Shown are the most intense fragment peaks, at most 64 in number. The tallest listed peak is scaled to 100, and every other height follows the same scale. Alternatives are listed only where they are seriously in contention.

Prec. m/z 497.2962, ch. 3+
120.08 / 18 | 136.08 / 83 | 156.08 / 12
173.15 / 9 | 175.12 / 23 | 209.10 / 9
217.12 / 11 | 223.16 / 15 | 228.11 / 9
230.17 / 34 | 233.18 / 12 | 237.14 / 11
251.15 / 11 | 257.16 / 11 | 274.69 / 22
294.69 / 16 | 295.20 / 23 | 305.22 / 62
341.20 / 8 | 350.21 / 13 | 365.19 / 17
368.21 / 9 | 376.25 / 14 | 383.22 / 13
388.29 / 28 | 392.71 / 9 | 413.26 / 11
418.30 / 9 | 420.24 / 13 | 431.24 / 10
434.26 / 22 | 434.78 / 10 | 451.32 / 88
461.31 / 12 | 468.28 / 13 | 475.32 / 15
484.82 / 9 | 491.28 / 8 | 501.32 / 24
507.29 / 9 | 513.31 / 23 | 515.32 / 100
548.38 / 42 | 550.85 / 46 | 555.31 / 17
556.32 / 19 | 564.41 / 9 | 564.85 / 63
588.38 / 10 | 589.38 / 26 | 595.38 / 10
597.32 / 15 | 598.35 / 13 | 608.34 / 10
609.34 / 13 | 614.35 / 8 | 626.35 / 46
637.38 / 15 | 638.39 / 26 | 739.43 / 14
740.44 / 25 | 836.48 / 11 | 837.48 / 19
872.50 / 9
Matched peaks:
mz,ion
451.32,y1
588.38,y2
294.69,y2^2+
468.28,b1
555.31,b2
626.35,b3
739.43,b4
608.34,b3-H2O
598.35,a3
136.08,immonium Y
305.22,whole tag
Proposed peptide: (+304.21)-YSAIYHK(+304.21)
Est. probability: 98%
Modifications: a TMTpro tag on the N-terminus and a TMTpro tag on K7; Chemical formula: C58[13C]14H110N12[15N]4O17; Monoisotopic mass: 1488.8586 Da; Share of listed intensity explained: 28%; Protein match: Transmembrane protein 53 (Tmem53, Q9D0Z3); Residues: 52-58; Protein's organism: Mus musculus; Observed mass: 1488.867 Da; Residues the ladder does not order: none

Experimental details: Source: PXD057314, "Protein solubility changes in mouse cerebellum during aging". The sample was taken from Mus musculus. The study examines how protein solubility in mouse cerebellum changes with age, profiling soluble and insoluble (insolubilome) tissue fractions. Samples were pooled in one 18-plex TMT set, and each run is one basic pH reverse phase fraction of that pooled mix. Experimental condition: run type: fraction series; material: cerebellum; fraction: 20. Digestion protease: trypsin. How were the spectra acquired? On Orbitrap Exploris 480, using HCD.